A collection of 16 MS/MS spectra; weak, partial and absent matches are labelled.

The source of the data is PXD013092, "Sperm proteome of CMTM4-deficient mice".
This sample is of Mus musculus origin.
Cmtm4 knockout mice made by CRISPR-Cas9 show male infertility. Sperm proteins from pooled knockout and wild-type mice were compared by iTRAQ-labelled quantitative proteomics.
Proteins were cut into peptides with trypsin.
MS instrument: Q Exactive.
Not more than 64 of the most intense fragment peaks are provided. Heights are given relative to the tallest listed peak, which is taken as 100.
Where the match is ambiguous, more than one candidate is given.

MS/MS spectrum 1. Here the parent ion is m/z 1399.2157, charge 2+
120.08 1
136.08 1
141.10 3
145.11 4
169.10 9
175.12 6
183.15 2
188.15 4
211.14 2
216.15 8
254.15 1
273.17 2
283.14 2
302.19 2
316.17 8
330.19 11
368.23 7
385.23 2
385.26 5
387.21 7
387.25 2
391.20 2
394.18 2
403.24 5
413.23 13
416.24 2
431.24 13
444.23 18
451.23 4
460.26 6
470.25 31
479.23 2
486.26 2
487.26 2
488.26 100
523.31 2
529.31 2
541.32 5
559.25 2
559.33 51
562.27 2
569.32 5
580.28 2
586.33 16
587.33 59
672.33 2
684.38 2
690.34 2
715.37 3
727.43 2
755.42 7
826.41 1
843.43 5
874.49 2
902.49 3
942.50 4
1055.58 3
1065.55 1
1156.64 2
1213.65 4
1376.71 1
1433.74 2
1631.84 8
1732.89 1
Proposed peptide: [iTRAQ4plex]-AGGTGVPAFYTPTGYGTLVQEGGSPIR (firm)
Formula: C123[13C]3H193N32[15N]O39; Calculated mass: 2796.4204 Da; Share of listed intensity explained: 88%; Bonds covered: 23 of 26; Residues the ladder does not order: P12-T13, G23-S24, P25-I26
Fragment matches: 175.12: y1 | 385.26: y3 | 529.31: y5 | 586.33: y6 | 715.37: y7 | 843.43: y8 | 942.50: y9 | 1055.58: y10 | 1156.64: y11 | 1213.65: y12 | 1376.71: y13 | 1433.74: y14 | 1631.84: y16 | 1732.89: y17 | 216.15: b1 | 273.17: b2 | 330.19: b3 | 431.24: b4 | 488.26: b5 | 587.33: b6 | 684.38: b7 | 755.42: b8 | 902.49: b9 | 1065.55: b10 | 368.23: y3-17 | 826.41: y8-17 | 413.23: b4-18 | 470.25: b5-18 | 569.32: b6-18 | 188.15: a1 | 302.19: a3 | 403.24: a4 | 460.26: a5 | 559.33: a6 | 727.43: a8 | 874.49: a9 | 141.10: int(PA-28) | 169.10: int(PA) | 183.15: int(PI-28) | 211.14: int(PI) | 254.15: int(GVP) | 316.17: int(PAF) | 479.23: int(PAFY) | 580.28: int(PAFYT) | 120.08: imm(F) | 136.08: imm(Y) | 145.11: tag ion

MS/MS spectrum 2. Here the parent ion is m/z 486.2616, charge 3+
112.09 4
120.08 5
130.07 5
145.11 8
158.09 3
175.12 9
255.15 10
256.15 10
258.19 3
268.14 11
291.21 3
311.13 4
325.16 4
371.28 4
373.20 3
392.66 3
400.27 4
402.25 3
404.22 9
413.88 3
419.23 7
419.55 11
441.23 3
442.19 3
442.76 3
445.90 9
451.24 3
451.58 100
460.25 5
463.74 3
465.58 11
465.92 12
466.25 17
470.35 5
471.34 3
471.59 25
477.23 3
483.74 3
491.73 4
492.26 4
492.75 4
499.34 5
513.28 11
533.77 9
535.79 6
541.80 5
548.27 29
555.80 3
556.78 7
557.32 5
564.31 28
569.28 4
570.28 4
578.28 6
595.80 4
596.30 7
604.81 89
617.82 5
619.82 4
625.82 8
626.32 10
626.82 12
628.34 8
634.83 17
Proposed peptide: [iTRAQ4plex]-GTMK[iTRAQ4plex]MM[Oxidation]QAVR (tentative) / [iTRAQ4plex]-GTMK[iTRAQ4plex]M[Oxidation]MQAVR (speculative) / [iTRAQ4plex]-GTM[Oxidation]K[iTRAQ4plex]MMQAVR (speculative)
Fragment matches (best match): 175.12: y1 | 628.34: y9^2 | 419.23: b5^2 | 492.75: b6^2 | 556.78: b7^2 | 158.09: y1-17 | 569.28: y8-17^2 | 619.82: y9-17^2 | 483.74: b6-18^2 | 548.27: b7-17^2 | 112.09: imm(R-17) | 145.11: tag ion

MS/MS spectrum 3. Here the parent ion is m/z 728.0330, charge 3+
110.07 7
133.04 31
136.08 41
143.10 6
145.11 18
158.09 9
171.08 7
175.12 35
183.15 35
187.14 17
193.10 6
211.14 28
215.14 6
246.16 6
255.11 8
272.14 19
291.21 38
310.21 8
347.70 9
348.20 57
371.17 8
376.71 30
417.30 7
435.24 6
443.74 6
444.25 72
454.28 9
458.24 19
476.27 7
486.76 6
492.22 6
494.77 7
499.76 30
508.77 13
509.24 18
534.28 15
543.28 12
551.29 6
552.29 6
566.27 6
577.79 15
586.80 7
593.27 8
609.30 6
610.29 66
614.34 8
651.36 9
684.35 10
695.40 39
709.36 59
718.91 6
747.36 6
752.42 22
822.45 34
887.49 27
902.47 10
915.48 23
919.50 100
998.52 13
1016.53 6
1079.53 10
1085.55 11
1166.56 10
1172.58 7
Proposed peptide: [iTRAQ4plex]-K[iTRAQ4plex]YDGYTSC[Carbamidomethyl]PLVTGYNR (firm)
Formula: C91[13C]6H148N24[15N]2O29S; Calculated mass: 2181.0768 Da; Share of listed intensity explained: 73%; Bonds covered: 12 of 15; Residues the ladder does not order: Y2-D3, G13-N15
Fragment matches: 175.12: y1 | 509.24: y4 | 610.29: y5 | 709.36: y6 | 822.45: y7 | 919.50: y8 | 1079.53: y9 | 1166.56: y10 | 417.30: b1 | 695.40: b3 | 348.20: b3^2 | 752.42: b4 | 376.71: b4^2 | 915.48: b5 | 458.24: b5^2 | 1016.53: b6 | 508.77: b6^2 | 552.29: b7^2 | 158.09: y1-17 | 272.14: y2-17 | 492.22: y4-17 | 593.27: y5-17 | 902.47: y8-17 | 998.52: b6-18 | 499.76: b6-18^2 | 1085.55: b7-18 | 543.28: b7-18^2 | 887.49: a5 | 183.15: int(PL-28) | 211.14: int(PL) | 310.21: int(PLV) | 371.17: int(C[Carbamidomethyl]PL) | 133.04: imm(C(cam)) | 136.08: imm(Y) | 145.11: tag ion

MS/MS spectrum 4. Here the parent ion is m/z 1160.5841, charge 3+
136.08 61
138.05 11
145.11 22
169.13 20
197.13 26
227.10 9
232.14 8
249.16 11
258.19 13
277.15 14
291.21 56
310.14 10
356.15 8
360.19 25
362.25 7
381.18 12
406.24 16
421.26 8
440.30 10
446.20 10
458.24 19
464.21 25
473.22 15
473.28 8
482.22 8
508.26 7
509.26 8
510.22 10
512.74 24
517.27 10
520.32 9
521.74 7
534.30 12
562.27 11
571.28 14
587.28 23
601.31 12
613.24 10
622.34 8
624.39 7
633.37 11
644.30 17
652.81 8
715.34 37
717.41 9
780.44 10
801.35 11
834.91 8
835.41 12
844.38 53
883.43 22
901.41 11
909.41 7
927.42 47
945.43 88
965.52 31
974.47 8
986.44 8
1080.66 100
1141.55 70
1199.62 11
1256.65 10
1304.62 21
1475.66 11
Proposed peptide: [iTRAQ4plex]-SPEEGAETPVYLALLPPDAEGPHGQFVQDK[iTRAQ4plex] (firm)
Formula: C151[13C]6H239N37[15N]2O50; Calculated mass: 3478.7500 Da; Share of listed intensity explained: 68%; Bonds covered: 19 of 29; Residues the ladder does not order: P2-E3, P9-V10, L12-L15, P17-E20, P22-H23, G24-Q25
Fragment matches: 291.21: y1 | 406.24: y2 | 534.30: y3 | 633.37: y4 | 780.44: y5 | 965.52: y7 | 1199.62: y9 | 1256.65: y10 | 834.91: y14^2 | 883.43: y15^2 | 232.14: b1 | 458.24: b3 | 587.28: b4 | 644.30: b5 | 715.34: b6 | 844.38: b7 | 945.43: b8 | 1141.55: b10 | 1304.62: b11 | 517.27: y3-17 | 927.42: b8-18 | 169.13: int(PV-28) | 197.13: int(PV) | 227.10: int(PE) | 249.16: int(YL-28) | 277.15: int(YL) | 310.14: int(PPD) | 356.15: int(PEE) | 360.19: int(PVY) | 381.18: int(PPDA) | 473.28: int(PVYL) | 510.22: int(PPDAE) | 613.24: int(PEEGAE) | 136.08: imm(Y) | 145.11: tag ion | 835.41: y14^2 13C

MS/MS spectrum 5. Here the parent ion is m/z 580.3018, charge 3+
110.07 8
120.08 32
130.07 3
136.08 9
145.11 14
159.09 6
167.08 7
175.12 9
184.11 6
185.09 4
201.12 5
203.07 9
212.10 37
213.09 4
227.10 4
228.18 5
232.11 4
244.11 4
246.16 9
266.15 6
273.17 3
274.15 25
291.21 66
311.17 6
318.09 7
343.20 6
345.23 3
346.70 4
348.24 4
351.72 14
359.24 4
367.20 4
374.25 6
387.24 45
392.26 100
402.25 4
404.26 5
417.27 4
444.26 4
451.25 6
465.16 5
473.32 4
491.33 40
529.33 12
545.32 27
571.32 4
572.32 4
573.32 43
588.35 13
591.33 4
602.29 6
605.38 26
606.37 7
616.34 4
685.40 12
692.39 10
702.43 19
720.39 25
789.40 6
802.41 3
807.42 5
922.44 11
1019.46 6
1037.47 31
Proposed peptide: [iTRAQ4plex]-ELWFSDDPNVTK[iTRAQ4plex] (firm)
Formula: C74[13C]6H119N17[15N]2O24; Calculated mass: 1737.8817 Da; Share of listed intensity explained: 83%; Bonds covered: 11 of 11; Residues the ladder does not order: none
Fragment matches: 291.21: y1 | 392.26: y2 | 491.33: y3 | 605.38: y4 | 702.43: y5 | 351.72: y5^2 | 274.15: b1 | 387.24: b2 | 573.32: b3 | 720.39: b4 | 807.42: b5 | 922.44: b6 | 1037.47: b7 | 374.25: y2-18 | 473.32: y3-18 | 588.35: y4-17 | 685.40: y5-17 | 343.20: y5-17^2 | 789.40: b5-18 | 1019.46: b7-18 | 246.16: a1 | 359.24: a2 | 545.32: a3 | 692.39: a4 | 184.11: int(PN-28) | 185.09: int(DP-28) | 201.12: int(VT) | 203.07: int(SD) | 212.10: int(PN) | 213.09: int(DP) | 311.17: int(PNV) | 318.09: int(SDD) | 465.16: int(FSDD) | 120.08: imm(F) | 159.09: imm(W) | 145.11: tag ion

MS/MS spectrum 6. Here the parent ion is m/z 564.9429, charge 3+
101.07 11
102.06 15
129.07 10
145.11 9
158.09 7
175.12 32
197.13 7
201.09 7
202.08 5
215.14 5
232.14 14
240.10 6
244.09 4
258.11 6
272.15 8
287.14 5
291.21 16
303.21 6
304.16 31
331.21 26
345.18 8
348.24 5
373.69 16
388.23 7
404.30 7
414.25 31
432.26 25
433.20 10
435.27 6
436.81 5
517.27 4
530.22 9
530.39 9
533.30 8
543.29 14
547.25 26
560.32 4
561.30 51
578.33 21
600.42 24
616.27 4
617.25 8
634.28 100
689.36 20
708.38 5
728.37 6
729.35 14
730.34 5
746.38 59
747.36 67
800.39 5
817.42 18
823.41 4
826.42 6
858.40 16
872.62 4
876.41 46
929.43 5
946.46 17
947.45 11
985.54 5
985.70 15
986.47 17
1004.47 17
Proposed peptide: [iTRAQ4plex]-SVTEQGAELSNEER (firm)
Formula: C65[13C]3H113N20[15N]O29; Calculated mass: 1691.8084 Da; Share of listed intensity explained: 79%; Bonds covered: 13 of 13; Residues the ladder does not order: none
Fragment matches: 175.12: y1 | 304.16: y2 | 433.20: y3 | 547.25: y4 | 634.28: y5 | 747.36: y6 | 876.41: y7 | 947.45: y8 | 1004.47: y9 | 232.14: b1 | 331.21: b2 | 432.26: b3 | 561.30: b4 | 689.36: b5 | 746.38: b6 | 817.42: b7 | 946.46: b8 | 158.09: y1-17 | 287.14: y2-17 | 530.22: y4-17 | 616.27: y5-18 | 617.25: y5-17 | 730.34: y6-17 | 858.40: y7-18 | 414.25: b3-18 | 543.29: b4-18 | 728.37: b6-18 | 729.35: b6-17 | 800.39: b7-17 | 929.43: b8-17 | 303.21: a2 | 533.30: a4 | 129.07: int(GA) | 201.09: int(AE) | 202.08: int(SN) | 240.10: int(EQ-18) | 244.09: int(NE) | 258.11: int(EQ) | 101.07: imm(Q) | 102.06: imm(E) | 145.11: tag ion

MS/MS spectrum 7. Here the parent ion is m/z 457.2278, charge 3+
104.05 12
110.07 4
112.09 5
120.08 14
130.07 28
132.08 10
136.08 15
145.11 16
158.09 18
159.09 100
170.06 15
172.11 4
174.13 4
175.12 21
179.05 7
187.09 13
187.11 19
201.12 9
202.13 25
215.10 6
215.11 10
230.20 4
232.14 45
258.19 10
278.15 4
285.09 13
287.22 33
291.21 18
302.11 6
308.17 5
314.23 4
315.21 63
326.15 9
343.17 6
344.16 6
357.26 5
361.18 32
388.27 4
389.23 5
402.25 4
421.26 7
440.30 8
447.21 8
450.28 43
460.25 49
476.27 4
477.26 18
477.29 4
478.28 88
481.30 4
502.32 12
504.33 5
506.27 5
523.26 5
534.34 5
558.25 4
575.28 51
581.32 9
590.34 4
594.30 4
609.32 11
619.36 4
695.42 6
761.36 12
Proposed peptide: [iTRAQ4plex]-GIYMWDVEGR (firm)
Formula: C59[13C]3H92N15[15N]O17S; Calculated mass: 1368.6618 Da; Share of listed intensity explained: 71%; Bonds covered: 9 of 9; Residues the ladder does not order: none
Fragment matches: 175.12: y1 | 232.14: y2 | 361.18: y3 | 460.25: y4 | 575.28: y5 | 761.36: y6 | 202.13: b1 | 315.21: b2 | 478.28: b3 | 609.32: b4 | 158.09: y1-17 | 215.11: y2-17 | 343.17: y3-18 | 344.16: y3-17 | 558.25: y5-17 | 174.13: a1 | 287.22: a2 | 450.28: a3 | 581.32: a4 | 187.11: int(DV-28) | 215.10: int(DV) | 302.11: int(WD) | 104.05: imm(M) | 112.09: imm(R-17) | 136.08: imm(Y) | 159.09: imm(W) | 145.11: tag ion

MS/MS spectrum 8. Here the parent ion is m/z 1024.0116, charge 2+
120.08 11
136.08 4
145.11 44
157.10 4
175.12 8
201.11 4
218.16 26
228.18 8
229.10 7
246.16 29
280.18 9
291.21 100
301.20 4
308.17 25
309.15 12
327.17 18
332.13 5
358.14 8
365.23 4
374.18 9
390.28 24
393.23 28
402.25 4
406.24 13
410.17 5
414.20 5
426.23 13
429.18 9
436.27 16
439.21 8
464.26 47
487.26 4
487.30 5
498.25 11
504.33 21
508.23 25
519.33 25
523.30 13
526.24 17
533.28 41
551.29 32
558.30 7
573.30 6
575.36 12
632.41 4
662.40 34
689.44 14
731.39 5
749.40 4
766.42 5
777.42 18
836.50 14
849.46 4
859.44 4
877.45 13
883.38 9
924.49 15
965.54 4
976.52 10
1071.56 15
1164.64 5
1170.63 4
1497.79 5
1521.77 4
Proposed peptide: [iTRAQ4plex]-YMSPMEAQEFGILDK[iTRAQ4plex] (firm)
Formula: C86[13C]6H143N19[15N]2O27S2; Calculated mass: 2046.0046 Da; Share of listed intensity explained: 40%; Bonds covered: 11 of 14; Residues the ladder does not order: P4-E6, A7-Q8
Fragment matches: 291.21: y1 | 406.24: y2 | 519.33: y3 | 632.41: y4 | 689.44: y5 | 836.50: y6 | 965.54: y7 | 1164.64: y9 | 1521.77: y12 | 308.17: b1 | 439.21: b2 | 526.24: b3 | 883.38: b6 | 508.23: b3-18 | 280.18: a1 | 498.25: a3 | 332.13: int(MEA) | 358.14: int(PME) | 429.18: int(PMEA) | 120.08: imm(F) | 136.08: imm(Y) | 145.11: tag ion

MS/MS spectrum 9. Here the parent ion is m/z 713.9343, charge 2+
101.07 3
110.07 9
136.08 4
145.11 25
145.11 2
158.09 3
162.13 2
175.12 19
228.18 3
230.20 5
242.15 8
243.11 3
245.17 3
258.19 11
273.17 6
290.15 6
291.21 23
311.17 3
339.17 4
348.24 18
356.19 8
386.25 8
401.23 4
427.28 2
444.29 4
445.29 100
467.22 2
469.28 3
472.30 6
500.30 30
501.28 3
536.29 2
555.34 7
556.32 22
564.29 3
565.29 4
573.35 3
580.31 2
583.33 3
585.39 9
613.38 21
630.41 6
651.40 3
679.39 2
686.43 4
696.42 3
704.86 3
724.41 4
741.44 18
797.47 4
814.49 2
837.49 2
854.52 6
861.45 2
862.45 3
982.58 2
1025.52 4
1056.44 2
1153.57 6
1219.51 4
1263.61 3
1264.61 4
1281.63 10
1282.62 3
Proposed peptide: [iTRAQ4plex]-LQNLQLQPGK[iTRAQ4plex] (firm)
Formula: C58[13C]6H111N17[15N]2O17; Calculated mass: 1425.8547 Da; Share of listed intensity explained: 71%; Bonds covered: 9 of 9; Residues the ladder does not order: none
Fragment matches: 291.21: y1 | 348.24: y2 | 445.29: y3 | 573.35: y4 | 686.43: y5 | 814.49: y6 | 258.19: b1 | 386.25: b2 | 500.30: b3 | 613.38: b4 | 741.44: b5 | 854.52: b6 | 982.58: b7 | 427.28: y3-18 | 555.34: y4-18 | 556.32: y4-17 | 797.47: y6-17 | 724.41: b5-17 | 837.49: b6-17 | 230.20: a1 | 472.30: a3 | 585.39: a4 | 242.15: int(LQ) | 243.11: int(QN) | 356.19: int(QNL) | 469.28: int(NLQL) | 101.07: imm(Q) | 145.11: tag ion

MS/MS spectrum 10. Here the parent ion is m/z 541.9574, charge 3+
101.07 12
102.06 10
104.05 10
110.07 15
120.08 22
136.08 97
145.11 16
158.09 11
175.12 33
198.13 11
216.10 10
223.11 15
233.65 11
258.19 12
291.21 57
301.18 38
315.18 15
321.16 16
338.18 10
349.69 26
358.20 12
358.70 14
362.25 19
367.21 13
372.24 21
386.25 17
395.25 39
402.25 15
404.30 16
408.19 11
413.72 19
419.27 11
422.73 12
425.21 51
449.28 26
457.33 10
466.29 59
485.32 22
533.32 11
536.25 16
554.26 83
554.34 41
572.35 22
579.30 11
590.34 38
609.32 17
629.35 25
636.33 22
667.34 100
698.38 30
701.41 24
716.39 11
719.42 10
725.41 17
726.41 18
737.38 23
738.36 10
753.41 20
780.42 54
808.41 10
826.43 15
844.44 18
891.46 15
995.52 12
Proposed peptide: [iTRAQ4plex]-IHAYSQLLESYR (firm)
Formula: C71[13C]3H114N19[15N]O21; Calculated mass: 1622.8538 Da; Share of listed intensity explained: 59%; Bonds covered: 11 of 11; Residues the ladder does not order: none
Fragment matches: 175.12: y1 | 338.18: y2 | 425.21: y3 | 554.26: y4 | 667.34: y5 | 780.42: y6 | 995.52: y8 | 258.19: b1 | 395.25: b2 | 198.13: b2^2 | 466.29: b3 | 233.65: b3^2 | 629.35: b4 | 315.18: b4^2 | 716.39: b5 | 358.70: b5^2 | 844.44: b6 | 422.73: b6^2 | 158.09: y1-17 | 321.16: y2-17 | 408.19: y3-17 | 536.25: y4-18 | 891.46: y7-17 | 698.38: b5-18 | 349.69: b5-18^2 | 826.43: b6-18 | 413.72: b6-18^2 | 216.10: int(SQ) | 101.07: imm(Q) | 102.06: imm(E) | 110.07: imm(H) | 136.08: imm(Y) | 145.11: tag ion

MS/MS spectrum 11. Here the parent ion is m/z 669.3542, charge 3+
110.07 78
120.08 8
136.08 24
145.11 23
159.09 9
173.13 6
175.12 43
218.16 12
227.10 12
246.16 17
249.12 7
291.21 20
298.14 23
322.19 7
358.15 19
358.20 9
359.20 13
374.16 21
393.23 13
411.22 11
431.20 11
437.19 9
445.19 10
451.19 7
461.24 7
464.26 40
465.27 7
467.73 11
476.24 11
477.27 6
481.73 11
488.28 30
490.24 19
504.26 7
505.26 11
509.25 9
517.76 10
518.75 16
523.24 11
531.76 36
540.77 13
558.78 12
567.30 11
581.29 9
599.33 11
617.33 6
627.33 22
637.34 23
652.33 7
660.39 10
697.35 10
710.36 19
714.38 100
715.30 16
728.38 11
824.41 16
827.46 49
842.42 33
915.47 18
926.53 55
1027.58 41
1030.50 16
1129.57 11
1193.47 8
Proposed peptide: [iTRAQ4plex]-TFAYTNHTVLPEALER (firm)
Formula: C88[13C]3H140N23[15N]O27; Calculated mass: 2005.0391 Da; Share of listed intensity explained: 67%; Bonds covered: 13 of 15; Residues the ladder does not order: A13-E15
Fragment matches: 175.12: y1 | 488.28: y4 | 617.33: y5 | 714.38: y6 | 827.46: y7 | 926.53: y8 | 1027.58: y9 | 246.16: b1 | 393.23: b2 | 464.26: b3 | 627.33: b4 | 728.38: b5 | 842.42: b6 | 490.24: b7^2 | 540.77: b8^2 | 697.35: y6-17 | 710.36: b5-18 | 824.41: b6-18 | 481.73: b7-17^2 | 531.76: b8-18^2 | 581.29: b9-18^2 | 218.16: a1 | 599.33: a4 | 227.10: int(PE) | 298.14: int(PEA) | 411.22: int(LPEA) | 110.07: imm(H) | 120.08: imm(F) | 136.08: imm(Y) | 145.11: tag ion

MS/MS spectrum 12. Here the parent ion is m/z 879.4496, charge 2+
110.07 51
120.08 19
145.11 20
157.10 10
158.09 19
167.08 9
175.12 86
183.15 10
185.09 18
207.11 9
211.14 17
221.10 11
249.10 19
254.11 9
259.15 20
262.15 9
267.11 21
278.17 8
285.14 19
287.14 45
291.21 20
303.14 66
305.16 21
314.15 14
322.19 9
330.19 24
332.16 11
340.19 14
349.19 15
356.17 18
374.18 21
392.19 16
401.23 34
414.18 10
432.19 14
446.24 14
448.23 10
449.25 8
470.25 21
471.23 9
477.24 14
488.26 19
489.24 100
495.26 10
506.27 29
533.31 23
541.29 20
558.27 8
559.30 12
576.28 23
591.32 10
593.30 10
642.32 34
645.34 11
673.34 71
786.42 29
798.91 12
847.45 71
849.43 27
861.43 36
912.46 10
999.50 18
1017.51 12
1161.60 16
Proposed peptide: [iTRAQ4plex]-NAASANISGSVPLEHF (firm)
Formula: C74[13C]3H120N21[15N]O25; Calculated mass: 1756.8866 Da; Share of listed intensity explained: 40%; Bonds covered: 11 of 15; Residues the ladder does not order: S8-S10, P12-L13, H15-F16
Fragment matches: 303.14: y2 | 432.19: y3 | 642.32: y5 | 259.15: b1 | 330.19: b2 | 401.23: b3 | 488.26: b4 | 559.30: b5 | 673.34: b6 | 786.42: b7 | 1017.51: b10 | 285.14: y2-18 | 414.18: y3-18 | 470.25: b4-18 | 471.23: b4-17 | 541.29: b5-18 | 912.46: b9-18 | 999.50: b10-18 | 645.34: a6 | 340.19: int(PLE) | 477.24: int(PLEH) | 110.07: imm(H) | 120.08: imm(F) | 145.11: tag ion

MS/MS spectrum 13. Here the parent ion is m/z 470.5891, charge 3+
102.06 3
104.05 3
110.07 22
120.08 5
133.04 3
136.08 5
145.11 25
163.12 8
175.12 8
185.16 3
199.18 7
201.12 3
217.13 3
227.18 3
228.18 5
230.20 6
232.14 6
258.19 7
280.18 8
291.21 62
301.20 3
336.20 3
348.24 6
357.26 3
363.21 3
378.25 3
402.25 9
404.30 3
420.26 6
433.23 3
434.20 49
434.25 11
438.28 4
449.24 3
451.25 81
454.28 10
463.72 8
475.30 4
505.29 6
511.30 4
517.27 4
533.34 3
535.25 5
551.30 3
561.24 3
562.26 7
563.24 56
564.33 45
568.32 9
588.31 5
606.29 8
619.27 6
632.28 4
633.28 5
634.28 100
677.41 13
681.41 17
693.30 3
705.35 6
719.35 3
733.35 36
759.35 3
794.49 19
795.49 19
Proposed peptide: [iTRAQ4plex]-SSDEAVILC[Carbamidomethyl]K[iTRAQ4plex] (firm)
Formula: C54[13C]6H104N14[15N]2O20S; Calculated mass: 1408.7476 Da; Share of listed intensity explained: 64%; Bonds covered: 8 of 9; Residues the ladder does not order: S2-D3
Fragment matches: 291.21: y1 | 451.25: y2 | 564.33: y3 | 677.41: y4 | 232.14: b1 | 434.20: b3 | 563.24: b4 | 634.28: b5 | 733.35: b6 | 433.23: y2-18 | 535.25: a4 | 606.29: a5 | 705.35: a6 | 199.18: int(IL-28) | 227.18: int(IL) | 102.06: imm(E) | 133.04: imm(C(cam)) | 145.11: tag ion

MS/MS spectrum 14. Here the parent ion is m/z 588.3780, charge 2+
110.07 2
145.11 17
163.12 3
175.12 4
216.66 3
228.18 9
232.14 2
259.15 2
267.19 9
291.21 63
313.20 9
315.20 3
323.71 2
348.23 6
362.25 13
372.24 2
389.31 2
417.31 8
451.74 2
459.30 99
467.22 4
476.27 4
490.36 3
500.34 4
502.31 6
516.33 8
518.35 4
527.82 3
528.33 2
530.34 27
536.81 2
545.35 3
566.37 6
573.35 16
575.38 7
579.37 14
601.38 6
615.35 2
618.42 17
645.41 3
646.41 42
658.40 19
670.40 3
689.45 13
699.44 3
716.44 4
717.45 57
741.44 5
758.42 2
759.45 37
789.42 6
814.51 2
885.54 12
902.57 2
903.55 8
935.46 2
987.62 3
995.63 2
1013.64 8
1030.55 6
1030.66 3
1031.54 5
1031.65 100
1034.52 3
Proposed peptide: [iTRAQ4plex]-K[iTRAQ4plex]TGAAPAK[iTRAQ4plex] (firm)
Formula: C44[13C]9H94N13[15N]3O13; Calculated mass: 1174.7399 Da; Share of listed intensity explained: 63%; Bonds covered: 7 of 7; Residues the ladder does not order: none
Fragment matches: 291.21: y1 | 362.25: y2 | 459.30: y3 | 530.34: y4 | 601.38: y5 | 658.40: y6 | 759.45: y7 | 417.31: b1 | 518.35: b2 | 575.38: b3 | 646.41: b4 | 323.71: b4^2 | 717.45: b5 | 814.51: b6 | 885.54: b7 | 741.44: y7-18 | 500.34: b2-18 | 699.44: b5-18 | 389.31: a1 | 490.36: a2 | 618.42: a4 | 689.45: a5 | 579.37: precursor-18^2 | 145.11: tag ion

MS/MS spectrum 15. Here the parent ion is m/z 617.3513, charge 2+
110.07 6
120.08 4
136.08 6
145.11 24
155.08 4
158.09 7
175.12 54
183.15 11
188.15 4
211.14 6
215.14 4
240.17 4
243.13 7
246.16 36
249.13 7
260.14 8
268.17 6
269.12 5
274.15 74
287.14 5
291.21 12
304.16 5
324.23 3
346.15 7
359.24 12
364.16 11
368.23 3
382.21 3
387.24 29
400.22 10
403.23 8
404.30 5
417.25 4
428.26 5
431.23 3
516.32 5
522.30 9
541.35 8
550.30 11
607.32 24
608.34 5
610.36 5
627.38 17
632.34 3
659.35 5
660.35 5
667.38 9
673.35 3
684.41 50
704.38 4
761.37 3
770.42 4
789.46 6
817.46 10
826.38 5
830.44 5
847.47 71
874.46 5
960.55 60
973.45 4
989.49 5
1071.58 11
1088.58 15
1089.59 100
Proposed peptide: [iTRAQ4plex]-EIYGPILER (firm)
Formula: C54[13C]3H92N13[15N]O16; Calculated mass: 1232.6887 Da; Share of listed intensity explained: 68%; Bonds covered: 8 of 8; Residues the ladder does not order: none
Fragment matches: 175.12: y1 | 304.16: y2 | 417.25: y3 | 627.38: y5 | 684.41: y6 | 847.47: y7 | 960.55: y8 | 274.15: b1 | 387.24: b2 | 550.30: b3 | 607.32: b4 | 704.38: b5 | 817.46: b6 | 158.09: y1-17 | 287.14: y2-17 | 400.22: y3-17 | 610.36: y5-17 | 667.38: y6-17 | 830.44: y7-17 | 246.16: a1 | 359.24: a2 | 522.30: a3 | 789.46: a6 | 155.08: int(GP) | 183.15: int(PI-28) | 211.14: int(PI) | 215.14: int(LE-28) | 243.13: int(LE) | 268.17: int(GPI) | 324.23: int(PIL) | 431.23: int(IYGP) | 136.08: imm(Y) | 145.11: tag ion

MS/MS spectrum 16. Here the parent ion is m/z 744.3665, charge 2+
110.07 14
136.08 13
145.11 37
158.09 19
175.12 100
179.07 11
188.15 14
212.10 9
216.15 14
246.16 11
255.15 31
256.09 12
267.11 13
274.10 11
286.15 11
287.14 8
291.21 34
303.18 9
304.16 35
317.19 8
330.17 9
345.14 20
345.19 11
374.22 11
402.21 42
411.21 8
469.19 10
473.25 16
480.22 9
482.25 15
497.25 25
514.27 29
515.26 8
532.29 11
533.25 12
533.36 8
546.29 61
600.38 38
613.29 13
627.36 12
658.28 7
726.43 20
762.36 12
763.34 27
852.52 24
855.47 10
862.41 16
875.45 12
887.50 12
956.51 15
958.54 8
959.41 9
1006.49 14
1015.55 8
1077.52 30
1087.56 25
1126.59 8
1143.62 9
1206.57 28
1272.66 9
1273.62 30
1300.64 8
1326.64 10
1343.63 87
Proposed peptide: [iTRAQ4plex]-HEAMITDLEER (firm)
Formula: C59[13C]3H102N17[15N]O22S; Calculated mass: 1486.7208 Da; Share of listed intensity explained: 35%; Bonds covered: 8 of 10; Residues the ladder does not order: T6-D7, L8-E9
Fragment matches: 175.12: y1 | 304.16: y2 | 546.29: y4 | 762.36: y6 | 875.45: y7 | 1006.49: y8 | 1077.52: y9 | 1206.57: y10 | 411.21: b2 | 482.25: b3 | 613.29: b4 | 158.09: y1-17 | 286.15: y2-18 | 287.14: y2-17 | 330.17: int(ITD) | 110.07: imm(H) | 145.11: tag ion